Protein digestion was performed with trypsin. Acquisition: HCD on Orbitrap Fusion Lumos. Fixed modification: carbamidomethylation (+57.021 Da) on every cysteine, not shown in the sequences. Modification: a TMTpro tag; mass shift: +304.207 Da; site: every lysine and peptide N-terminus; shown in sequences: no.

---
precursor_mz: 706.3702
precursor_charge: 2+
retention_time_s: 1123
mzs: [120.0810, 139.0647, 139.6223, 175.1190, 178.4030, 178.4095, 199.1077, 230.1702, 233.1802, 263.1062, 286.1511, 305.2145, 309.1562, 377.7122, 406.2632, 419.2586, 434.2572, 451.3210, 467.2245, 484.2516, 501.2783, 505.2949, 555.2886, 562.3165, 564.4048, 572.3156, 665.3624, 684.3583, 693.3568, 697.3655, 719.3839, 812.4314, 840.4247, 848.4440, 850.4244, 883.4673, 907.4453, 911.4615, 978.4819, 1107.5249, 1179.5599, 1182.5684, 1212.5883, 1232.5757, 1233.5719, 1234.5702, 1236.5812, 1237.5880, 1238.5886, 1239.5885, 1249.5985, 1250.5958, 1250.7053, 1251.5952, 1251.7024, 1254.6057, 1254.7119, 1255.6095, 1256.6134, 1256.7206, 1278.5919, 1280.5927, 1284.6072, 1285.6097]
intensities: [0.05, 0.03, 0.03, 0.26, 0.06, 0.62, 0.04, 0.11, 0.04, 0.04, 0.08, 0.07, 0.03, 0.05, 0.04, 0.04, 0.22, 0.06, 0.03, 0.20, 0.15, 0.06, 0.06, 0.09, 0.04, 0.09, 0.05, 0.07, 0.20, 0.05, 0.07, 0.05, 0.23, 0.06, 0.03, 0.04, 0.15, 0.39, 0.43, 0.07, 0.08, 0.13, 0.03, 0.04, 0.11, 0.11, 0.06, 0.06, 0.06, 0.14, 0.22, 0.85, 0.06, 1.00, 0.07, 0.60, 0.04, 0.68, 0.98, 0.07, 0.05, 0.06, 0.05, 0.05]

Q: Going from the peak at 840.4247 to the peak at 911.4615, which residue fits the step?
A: Between the peaks lies a gap of 71.0368, matching alanine (A), for which the residue mass is 71.0371.

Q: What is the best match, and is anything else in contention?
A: EAGMFAPTQR (firm, 99%)

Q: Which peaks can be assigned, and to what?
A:
120.0810: F immonium
175.1190: y1
286.1511: y2-NH3
305.2145: whole tag
406.2632: a1
434.2572: b1
484.2516: y4-NH3
501.2783: y4
505.2949: b2
555.2886: y5-NH3
562.3165: b3
572.3156: y5
665.3624: a4
693.3568: b4
697.3655: precursor-H2O++
719.3839: y6
812.4314: a5
840.4247: b5
850.4244: y7
883.4673: a6
907.4453: y8
911.4615: b6
978.4819: y9